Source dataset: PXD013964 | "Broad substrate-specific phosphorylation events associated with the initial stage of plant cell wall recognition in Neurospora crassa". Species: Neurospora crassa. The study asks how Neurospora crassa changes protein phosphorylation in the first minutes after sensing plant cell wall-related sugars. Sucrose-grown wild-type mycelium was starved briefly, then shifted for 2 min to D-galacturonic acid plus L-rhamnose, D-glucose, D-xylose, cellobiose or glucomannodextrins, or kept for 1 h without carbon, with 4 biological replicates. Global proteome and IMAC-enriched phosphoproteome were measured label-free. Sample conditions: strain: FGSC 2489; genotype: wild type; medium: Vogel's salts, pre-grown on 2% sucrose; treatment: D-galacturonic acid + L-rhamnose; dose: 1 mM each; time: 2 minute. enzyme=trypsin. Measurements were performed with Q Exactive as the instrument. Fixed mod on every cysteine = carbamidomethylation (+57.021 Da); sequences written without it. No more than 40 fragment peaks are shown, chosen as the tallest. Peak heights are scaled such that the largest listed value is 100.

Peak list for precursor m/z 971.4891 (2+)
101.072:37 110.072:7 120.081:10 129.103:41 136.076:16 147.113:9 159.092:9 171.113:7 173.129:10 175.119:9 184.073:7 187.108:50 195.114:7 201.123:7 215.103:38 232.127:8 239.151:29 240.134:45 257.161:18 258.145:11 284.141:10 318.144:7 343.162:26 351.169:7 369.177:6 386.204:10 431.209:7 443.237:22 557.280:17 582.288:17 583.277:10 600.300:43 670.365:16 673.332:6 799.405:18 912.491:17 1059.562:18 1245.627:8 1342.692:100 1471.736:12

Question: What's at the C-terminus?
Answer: R = arginine.

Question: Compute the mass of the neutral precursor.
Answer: 1940.964 Da, found by subtracting 1.00728 from the m/z and multiplying the difference by 2.

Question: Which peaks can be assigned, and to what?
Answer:
175.12,y1 +R
443.24,y4 +PNG
557.28,y5 +N
670.37,y6 +I
799.41,y7 +E
912.49,y8 +L
1059.56,y9 +F
1342.69,y11 +PW
1471.74,y12 +E
215.10,b2 +DV
343.16,b3 +Q
600.30,b5 +KE
582.29,b5-H2O
583.28,b5-NH3
187.11,a2
240.13,int KE-H2O
257.16,int QK
258.15,int KE
284.14,int PW
386.20,int QKE
431.21,int PWF
673.33,int PWFLE
101.07,immonium Q
120.08,immonium F
159.09,immonium W

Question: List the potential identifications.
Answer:
  DVQKEPWFLEINPNGR	0.99